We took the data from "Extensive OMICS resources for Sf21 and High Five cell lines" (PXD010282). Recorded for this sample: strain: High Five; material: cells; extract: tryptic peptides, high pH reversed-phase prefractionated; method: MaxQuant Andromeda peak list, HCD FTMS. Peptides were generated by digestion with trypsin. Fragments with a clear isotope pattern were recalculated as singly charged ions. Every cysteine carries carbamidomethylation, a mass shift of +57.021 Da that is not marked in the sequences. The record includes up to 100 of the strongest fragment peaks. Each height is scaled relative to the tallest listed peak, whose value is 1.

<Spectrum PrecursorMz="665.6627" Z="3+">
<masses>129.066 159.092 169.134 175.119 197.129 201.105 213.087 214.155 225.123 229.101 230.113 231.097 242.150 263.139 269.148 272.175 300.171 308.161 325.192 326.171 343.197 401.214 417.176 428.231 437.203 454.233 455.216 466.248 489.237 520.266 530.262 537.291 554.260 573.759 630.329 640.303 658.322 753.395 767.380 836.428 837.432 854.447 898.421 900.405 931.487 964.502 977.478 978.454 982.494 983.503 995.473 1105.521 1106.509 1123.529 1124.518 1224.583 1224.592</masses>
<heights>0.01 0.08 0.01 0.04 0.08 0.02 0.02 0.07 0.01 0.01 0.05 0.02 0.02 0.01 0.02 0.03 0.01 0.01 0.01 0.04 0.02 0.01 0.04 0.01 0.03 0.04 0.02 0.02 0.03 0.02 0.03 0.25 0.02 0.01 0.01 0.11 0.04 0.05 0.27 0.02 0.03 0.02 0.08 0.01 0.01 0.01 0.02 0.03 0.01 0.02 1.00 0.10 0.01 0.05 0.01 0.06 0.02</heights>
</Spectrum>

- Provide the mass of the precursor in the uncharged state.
  1993.966 Da, where the mass equals 3 times (m/z − 1.00728).

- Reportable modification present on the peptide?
  None.

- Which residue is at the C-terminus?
  Arginine, R.

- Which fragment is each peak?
  - 159.09: W immonium
- 175.12: y_1
- 201.11: int. PM-CO
- 213.09: int. TE-H2O
- 214.16: a_2
- 225.12: b_2-NH3
- 229.10: int. PM
- 230.11: int. TQ
- 231.10: int. TE
- 242.15: b_2
- 269.15: y_4++
- 272.18: int. WI-CO
- 300.17: int. WI
- 326.17: b_3-NH3
- 343.20: b_3
- 417.18: int. TEW
- 454.23: b_4-H2O
- 455.22: b_4-NH3
- 489.24: y_8-H2O++
- 520.27: y_4-NH3
- 530.26: int. LTEW
- 537.29: y_4
- 630.33: a_5
- 640.30: b_5-H2O
- 658.32: b_5
- 753.40: b_6-H2O
- 767.38: y_6
- 854.45: b_7-H2O
- 898.42: y_7
- 978.45: y_8-NH3
- 982.49: b_8-H2O
- 983.50: b_8-H2O isotope
- 995.47: y_8
- 1105.52: y_9-H2O
- 1106.51: y_9-NH3
- 1123.53: y_9
- 1224.58: y_10

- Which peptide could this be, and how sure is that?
  QLTEWITQPMTEPQHR
Match probability: 0.99